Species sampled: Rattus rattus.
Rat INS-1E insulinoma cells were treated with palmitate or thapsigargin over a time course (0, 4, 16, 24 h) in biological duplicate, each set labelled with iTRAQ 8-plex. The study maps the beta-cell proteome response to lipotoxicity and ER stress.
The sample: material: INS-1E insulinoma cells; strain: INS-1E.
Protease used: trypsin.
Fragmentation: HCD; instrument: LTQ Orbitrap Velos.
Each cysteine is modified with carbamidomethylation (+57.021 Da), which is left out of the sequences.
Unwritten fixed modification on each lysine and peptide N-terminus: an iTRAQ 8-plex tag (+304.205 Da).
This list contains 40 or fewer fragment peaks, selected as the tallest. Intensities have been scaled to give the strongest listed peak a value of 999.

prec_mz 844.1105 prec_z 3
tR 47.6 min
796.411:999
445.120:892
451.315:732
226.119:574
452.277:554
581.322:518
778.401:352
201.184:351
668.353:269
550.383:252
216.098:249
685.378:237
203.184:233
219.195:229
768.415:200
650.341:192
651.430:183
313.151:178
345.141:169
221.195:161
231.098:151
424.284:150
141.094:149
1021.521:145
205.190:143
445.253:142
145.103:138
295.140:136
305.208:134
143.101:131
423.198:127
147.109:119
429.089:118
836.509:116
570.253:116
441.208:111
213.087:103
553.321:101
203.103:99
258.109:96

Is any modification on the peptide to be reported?
Modifications to report: none.

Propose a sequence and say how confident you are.
FESQPQSQEVTEGQTVK (high)

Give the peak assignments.
203.103 internal TE-CO, 213.087 internal TE-H2O, 216.098 internal SQ, 226.119 internal QP, 231.098 internal TE, 258.109 internal QE, 295.140 internal SQP-H2O, 305.208 whole tag, 313.151 internal SQP, 345.141 internal ESQ, 424.284 a1, 441.208 internal SQPQ, 451.315 y1, 452.277 b1, 550.383 y2, 553.321 a2, 570.253 internal PQSQE, 581.322 b2, 650.341 b3-H2O, 651.430 y3, 668.353 b3, 768.415 a4, 778.401 b4-H2O, 796.411 b4, 836.509 y5, 1021.521 b6

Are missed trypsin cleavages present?
No, none.

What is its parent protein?
Myosin light chain kinase, smooth muscle (Mylk, D3ZFU9, Rattus norvegicus), residues 412 to 428.

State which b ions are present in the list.
b1, b2, b3, b4 and b6.

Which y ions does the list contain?
y1, y2, y3 and y5.